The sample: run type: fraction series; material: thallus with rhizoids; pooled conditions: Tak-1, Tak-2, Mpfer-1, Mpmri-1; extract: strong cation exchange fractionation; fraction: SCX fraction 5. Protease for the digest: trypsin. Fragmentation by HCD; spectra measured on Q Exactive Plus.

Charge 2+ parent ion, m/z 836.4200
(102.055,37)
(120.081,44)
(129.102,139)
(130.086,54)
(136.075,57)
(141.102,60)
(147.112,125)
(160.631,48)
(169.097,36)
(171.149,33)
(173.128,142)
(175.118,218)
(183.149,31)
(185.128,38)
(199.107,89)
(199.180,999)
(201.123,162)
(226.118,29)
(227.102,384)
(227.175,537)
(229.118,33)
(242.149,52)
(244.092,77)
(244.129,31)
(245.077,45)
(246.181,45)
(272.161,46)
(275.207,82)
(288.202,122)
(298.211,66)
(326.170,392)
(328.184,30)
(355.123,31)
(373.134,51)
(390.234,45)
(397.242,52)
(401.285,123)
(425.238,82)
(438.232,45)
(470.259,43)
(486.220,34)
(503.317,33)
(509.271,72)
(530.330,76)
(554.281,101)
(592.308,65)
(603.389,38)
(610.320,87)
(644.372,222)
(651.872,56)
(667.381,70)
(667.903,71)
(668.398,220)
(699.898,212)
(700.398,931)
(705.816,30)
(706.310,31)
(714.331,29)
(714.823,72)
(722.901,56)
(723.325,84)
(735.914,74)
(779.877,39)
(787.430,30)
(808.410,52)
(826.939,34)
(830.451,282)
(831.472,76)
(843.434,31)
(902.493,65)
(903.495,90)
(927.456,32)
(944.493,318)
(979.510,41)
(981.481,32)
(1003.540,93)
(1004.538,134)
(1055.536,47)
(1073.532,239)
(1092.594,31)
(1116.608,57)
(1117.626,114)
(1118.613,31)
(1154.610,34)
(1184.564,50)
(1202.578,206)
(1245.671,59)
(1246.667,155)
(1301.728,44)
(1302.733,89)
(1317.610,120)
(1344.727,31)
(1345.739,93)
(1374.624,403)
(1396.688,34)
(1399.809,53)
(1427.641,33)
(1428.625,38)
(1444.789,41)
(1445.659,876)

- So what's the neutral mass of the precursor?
  Take the m/z, subtract 1.00728, multiply what remains by 2, and you get 1670.825 Da.

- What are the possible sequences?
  {"LIAGDEENWNELLR": "99%"}

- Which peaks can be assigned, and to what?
  199.180	a2
1445.659	y12
227.175	b2
1374.624	y11
944.493	y7
830.451	y6
1073.532	y8
644.372	y5
175.118	y1
1202.578	y9
401.285	y3
288.202	y2
1317.610	y10
244.092	internal-EN
530.330	y4
714.823	y12-17^2+
298.211	b3
242.149	internal-IAG
373.134	internal-EEN
1184.564	y9-18
245.077	internal-DE
470.259	b5
779.877	y13^2+
1428.625	y12-17
185.128	internal-IA
102.055	imm. E
1427.641	y12-18
355.123	internal-EEN-18
714.331	y12-18^2+

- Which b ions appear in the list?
  b2, b3 and b5.

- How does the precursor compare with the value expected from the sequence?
  Calculated m/z: 836.4205; error: -0.6 ppm.

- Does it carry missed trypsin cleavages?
  There are none.